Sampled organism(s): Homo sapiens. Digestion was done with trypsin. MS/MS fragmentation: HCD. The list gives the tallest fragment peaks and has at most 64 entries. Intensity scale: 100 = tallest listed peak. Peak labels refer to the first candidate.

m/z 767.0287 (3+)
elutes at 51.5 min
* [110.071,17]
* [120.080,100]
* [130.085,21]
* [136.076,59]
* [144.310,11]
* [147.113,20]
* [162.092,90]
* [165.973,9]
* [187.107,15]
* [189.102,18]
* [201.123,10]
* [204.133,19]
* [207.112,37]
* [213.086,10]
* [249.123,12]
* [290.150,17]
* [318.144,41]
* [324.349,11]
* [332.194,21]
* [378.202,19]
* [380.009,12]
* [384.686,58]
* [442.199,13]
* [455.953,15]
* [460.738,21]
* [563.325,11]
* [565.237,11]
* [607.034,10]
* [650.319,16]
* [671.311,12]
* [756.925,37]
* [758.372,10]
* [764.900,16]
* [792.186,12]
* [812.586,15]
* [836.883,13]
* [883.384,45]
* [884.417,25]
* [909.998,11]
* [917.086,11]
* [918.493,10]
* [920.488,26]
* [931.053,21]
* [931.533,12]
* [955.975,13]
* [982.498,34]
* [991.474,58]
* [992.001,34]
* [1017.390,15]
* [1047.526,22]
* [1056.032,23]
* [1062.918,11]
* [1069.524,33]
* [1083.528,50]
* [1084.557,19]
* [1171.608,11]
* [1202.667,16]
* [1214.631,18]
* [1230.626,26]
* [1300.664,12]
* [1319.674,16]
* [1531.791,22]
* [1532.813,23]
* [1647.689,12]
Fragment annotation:
- imm H, 110.071
- imm F, 120.080
- y1-NH3, 130.085
- imm Y, 136.076
- y1, 147.113
- a1, 162.092
- y2-NH3, 187.107
- y2, 204.133
- internal-DP, 213.086
- a2, 290.150
- b2, 318.144
- y3, 332.194
- y7 2+, 384.686
- y8 2+, 442.199
- b7 2+, 460.738
- internal-PDSHQ, 565.237
- b10-H2O 2+, 650.319
- y6, 671.311
- y8, 883.384
- y17 2+, 991.474
- b8, 1083.528
Candidate: [+42.0106]-FQFERLGYFSVDPDSHQGK 99%
Formula: C105H147N27O32
Calculated monoisotopic mass: 2298.0705 Da
Precursor mass error: -2.7 ppm
Share of listed intensity explained: 49%
Protein: Glutamine--tRNA ligase (QARS1, P47897)
Organism: Homo sapiens
Observed mass: 2298.064 Da